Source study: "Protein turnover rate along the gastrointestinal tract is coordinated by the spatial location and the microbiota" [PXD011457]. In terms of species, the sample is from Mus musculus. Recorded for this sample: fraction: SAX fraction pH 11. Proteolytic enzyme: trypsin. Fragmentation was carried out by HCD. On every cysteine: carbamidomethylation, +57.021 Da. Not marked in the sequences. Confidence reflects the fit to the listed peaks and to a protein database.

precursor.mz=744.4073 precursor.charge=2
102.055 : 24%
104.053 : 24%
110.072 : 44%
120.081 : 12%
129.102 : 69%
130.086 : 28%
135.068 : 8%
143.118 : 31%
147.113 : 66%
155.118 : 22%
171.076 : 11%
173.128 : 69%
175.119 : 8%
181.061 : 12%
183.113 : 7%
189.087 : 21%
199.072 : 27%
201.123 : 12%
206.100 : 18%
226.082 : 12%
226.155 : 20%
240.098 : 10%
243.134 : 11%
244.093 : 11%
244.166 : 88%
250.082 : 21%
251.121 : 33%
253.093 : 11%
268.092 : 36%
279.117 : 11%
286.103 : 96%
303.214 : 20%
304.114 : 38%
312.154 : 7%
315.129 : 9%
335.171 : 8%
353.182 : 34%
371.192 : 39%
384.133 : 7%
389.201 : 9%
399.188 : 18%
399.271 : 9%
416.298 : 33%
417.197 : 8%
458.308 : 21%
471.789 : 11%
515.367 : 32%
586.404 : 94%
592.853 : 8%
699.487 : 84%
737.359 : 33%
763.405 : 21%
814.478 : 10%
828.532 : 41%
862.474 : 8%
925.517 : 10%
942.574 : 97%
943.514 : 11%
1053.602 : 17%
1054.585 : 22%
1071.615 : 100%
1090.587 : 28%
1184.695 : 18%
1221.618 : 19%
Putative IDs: {"ESSIENEIAVLRK": "99%"}
Chemical formula: C63H110N18O23
Bond coverage: 10 of 12
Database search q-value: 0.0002
Ions assigned: 147.11 y1 +K, 303.21 y2 +R, 416.30 y3 +L, 515.37 y4 +V, 586.40 y5 +A, 699.49 y6 +I, 828.53 y7 +E, 942.57 y8 +N, 471.79 y8(2+), 1071.62 y9 +E, 1184.70 y10 +I, 592.85 y10(2+), 304.11 b3 +ESS, 417.20 b4 +I, 129.10 y1-18, 130.09 y1-17, 399.27 y3-17, 1053.60 y9-18, 1054.59 y9-17, 199.07 b2-18, 286.10 b3-18, 399.19 b4-18, 102.06 a1, 189.09 a2, 389.20 a4, 173.13 int(SI-28), 183.11 int(SI-18), 201.12 int(SI), 226.08 int(EN-18), 243.13 int(IE), 244.09 int(EN)